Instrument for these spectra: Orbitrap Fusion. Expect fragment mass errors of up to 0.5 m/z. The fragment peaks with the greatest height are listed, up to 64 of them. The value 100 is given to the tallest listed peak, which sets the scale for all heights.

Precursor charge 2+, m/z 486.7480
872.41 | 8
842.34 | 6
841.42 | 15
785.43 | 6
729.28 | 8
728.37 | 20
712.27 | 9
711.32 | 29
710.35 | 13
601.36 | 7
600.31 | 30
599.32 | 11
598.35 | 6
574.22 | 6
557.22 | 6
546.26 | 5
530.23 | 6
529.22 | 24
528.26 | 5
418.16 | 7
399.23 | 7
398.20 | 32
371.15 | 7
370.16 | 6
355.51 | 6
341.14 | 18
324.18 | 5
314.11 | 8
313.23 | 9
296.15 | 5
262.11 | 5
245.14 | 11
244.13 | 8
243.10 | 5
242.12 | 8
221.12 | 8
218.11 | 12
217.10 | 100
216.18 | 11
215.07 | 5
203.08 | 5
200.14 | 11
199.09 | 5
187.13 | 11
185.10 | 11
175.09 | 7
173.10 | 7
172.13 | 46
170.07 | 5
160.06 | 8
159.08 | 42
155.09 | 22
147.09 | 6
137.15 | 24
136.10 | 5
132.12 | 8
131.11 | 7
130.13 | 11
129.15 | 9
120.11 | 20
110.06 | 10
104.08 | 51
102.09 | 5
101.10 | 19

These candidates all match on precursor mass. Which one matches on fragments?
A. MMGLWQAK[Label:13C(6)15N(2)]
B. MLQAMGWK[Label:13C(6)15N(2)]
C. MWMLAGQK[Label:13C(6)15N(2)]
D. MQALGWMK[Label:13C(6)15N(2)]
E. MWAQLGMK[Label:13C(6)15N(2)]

Result: B, MLQAMGWK[Label:13C(6)15N(2)].

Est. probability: 99%
Peaks accounted for:
y1 155.09
y2 341.14
y3 398.20
y4 529.22
y5 600.31
y6 728.37
y7 841.42
b2 245.14
y1-H2O 137.15
y2-NH3 324.18
y6-H2O 710.35
y6-NH3 711.32
b5-H2O 557.22
a2 217.10
imm(W) 159.08
y3+i 399.23
y4+i 530.23
y5+i 601.36
y6-NH3+i 712.27
y6+i 729.28
y7+i 842.34